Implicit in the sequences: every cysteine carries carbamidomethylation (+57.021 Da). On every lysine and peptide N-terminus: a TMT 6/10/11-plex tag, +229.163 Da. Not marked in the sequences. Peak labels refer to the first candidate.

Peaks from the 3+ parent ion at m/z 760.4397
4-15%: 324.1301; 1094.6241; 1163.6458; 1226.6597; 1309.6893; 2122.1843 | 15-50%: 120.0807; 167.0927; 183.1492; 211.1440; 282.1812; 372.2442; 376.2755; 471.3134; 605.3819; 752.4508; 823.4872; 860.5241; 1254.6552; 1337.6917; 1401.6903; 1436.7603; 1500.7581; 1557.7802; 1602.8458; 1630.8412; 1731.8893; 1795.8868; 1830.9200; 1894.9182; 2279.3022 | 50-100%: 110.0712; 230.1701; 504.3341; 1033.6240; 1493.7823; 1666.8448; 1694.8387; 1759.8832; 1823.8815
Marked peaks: 376.2755 -> y1 | 504.3341 -> y3 | 372.2442 -> b2 | 471.3134 -> b3 | 2279.3022 -> prec | 120.0807 -> imm(F) | 230.1701 -> tag ion
Peptide call: AAVPSIKFCLDN[+0.9840]GAK (40%)
Neutral mass: 2278.297 Da

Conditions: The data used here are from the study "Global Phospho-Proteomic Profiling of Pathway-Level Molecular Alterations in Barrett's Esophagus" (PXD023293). The sample was obtained from Homo sapiens. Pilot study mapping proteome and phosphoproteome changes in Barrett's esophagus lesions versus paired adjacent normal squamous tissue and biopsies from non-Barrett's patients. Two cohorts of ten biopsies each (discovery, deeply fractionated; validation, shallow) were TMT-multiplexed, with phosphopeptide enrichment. Sample conditions: material: esophageal biopsy; multiplexed: Barrett's esophagus, paired adjacent normal and non-Barrett's control biopsies. Peptides were produced with trypsin as the protease. Acquisition instrument: Q Exactive HF-X. Charge deconvolution was applied to those fragments whose charge was readable.